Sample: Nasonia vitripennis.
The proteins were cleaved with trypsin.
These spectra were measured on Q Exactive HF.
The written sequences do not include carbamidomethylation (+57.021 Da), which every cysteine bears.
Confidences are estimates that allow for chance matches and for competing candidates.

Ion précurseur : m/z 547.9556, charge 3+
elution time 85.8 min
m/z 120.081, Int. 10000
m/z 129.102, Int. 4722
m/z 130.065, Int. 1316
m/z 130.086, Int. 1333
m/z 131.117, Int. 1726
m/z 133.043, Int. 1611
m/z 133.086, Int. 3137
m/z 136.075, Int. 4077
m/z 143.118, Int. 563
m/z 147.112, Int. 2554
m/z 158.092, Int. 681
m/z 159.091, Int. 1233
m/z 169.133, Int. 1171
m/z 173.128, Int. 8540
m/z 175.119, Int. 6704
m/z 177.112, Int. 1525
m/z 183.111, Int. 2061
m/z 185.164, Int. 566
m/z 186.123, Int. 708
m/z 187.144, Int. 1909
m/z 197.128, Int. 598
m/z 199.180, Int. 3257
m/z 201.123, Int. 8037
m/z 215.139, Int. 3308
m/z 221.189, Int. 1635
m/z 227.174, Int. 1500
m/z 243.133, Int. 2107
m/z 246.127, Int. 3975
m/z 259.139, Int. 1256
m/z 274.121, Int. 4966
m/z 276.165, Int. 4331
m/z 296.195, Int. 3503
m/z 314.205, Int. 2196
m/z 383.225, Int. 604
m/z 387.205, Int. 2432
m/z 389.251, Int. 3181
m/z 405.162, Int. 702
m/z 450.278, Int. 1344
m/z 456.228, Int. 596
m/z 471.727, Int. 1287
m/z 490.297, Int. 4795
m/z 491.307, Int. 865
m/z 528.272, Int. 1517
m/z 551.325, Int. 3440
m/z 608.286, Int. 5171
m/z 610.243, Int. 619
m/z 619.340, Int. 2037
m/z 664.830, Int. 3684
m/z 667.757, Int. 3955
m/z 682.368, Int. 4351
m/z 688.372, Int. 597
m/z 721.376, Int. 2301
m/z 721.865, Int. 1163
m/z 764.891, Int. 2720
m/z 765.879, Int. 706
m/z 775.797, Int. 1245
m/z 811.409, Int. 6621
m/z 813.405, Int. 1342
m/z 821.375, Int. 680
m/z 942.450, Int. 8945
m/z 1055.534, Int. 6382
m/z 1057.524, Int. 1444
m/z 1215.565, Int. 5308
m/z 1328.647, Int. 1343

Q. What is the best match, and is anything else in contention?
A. ISLLCLMEMTFKR
Estimated confidence: 99%
Next best: n/a

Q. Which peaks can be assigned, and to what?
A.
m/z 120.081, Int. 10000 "imm(F)"
m/z 129.102, Int. 4722 "none"
m/z 130.065, Int. 1316 "none"
m/z 130.086, Int. 1333 "none"
m/z 131.117, Int. 1726 "none"
m/z 133.043, Int. 1611 "imm(C(cam))"
m/z 133.086, Int. 3137 "none"
m/z 136.075, Int. 4077 "none"
m/z 143.118, Int. 563 "none"
m/z 147.112, Int. 2554 "none"
m/z 158.092, Int. 681 "y1-17"
m/z 159.091, Int. 1233 "none"
m/z 169.133, Int. 1171 "none"
m/z 173.128, Int. 8540 "a2"
m/z 175.119, Int. 6704 "y1"
m/z 177.112, Int. 1525 "none"
m/z 183.111, Int. 2061 "b2-18"
m/z 185.164, Int. 566 "none"
m/z 186.123, Int. 708 "none"
m/z 187.144, Int. 1909 "none"
m/z 197.128, Int. 598 "none"
m/z 199.180, Int. 3257 "internal LL-28"
m/z 201.123, Int. 8037 "b2"
m/z 215.139, Int. 3308 "none"
m/z 221.189, Int. 1635 "none"
m/z 227.174, Int. 1500 "internal LL"
m/z 243.133, Int. 2107 "none"
m/z 246.127, Int. 3975 "internal LC-28"
m/z 259.139, Int. 1256 "none"
m/z 274.121, Int. 4966 "internal LC"
m/z 276.165, Int. 4331 "y4(2+)"
m/z 296.195, Int. 3503 "b3-18"
m/z 314.205, Int. 2196 "b3"
m/z 383.225, Int. 604 "none"
m/z 387.205, Int. 2432 "internal LLC"
m/z 389.251, Int. 3181 "none"
m/z 405.162, Int. 702 "internal CLM"
m/z 450.278, Int. 1344 "y3"
m/z 456.228, Int. 596 "none"
m/z 471.727, Int. 1287 "y7(2+)"
m/z 490.297, Int. 4795 "none"
m/z 491.307, Int. 865 "none"
m/z 528.272, Int. 1517 "y8(2+)"
m/z 551.325, Int. 3440 "y4"
m/z 608.286, Int. 5171 "y9(2+)"
m/z 610.243, Int. 619 "none"
m/z 619.340, Int. 2037 "none"
m/z 664.830, Int. 3684 "y10(2+)"
m/z 667.757, Int. 3955 "none"
m/z 682.368, Int. 4351 "y5"
m/z 688.372, Int. 597 "none"
m/z 721.376, Int. 2301 "y11(2+)"
m/z 721.865, Int. 1163 "none"
m/z 764.891, Int. 2720 "y12(2+)"
m/z 765.879, Int. 706 "none"
m/z 775.797, Int. 1245 "none"
m/z 811.409, Int. 6621 "y6"
m/z 813.405, Int. 1342 "none"
m/z 821.375, Int. 680 "none"
m/z 942.450, Int. 8945 "y7"
m/z 1055.534, Int. 6382 "y8"
m/z 1057.524, Int. 1444 "none"
m/z 1215.565, Int. 5308 "y9"
m/z 1328.647, Int. 1343 "y10"

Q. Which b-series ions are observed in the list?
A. b2 and b3.

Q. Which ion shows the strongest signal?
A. The peak at m/z 120.081 is imm(F): the immonium ion of phenylalanine.

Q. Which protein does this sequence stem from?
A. 26S proteasome non-ATPase regulatory subunit 13 (A0A7M7QNS7), residues 280 to 292.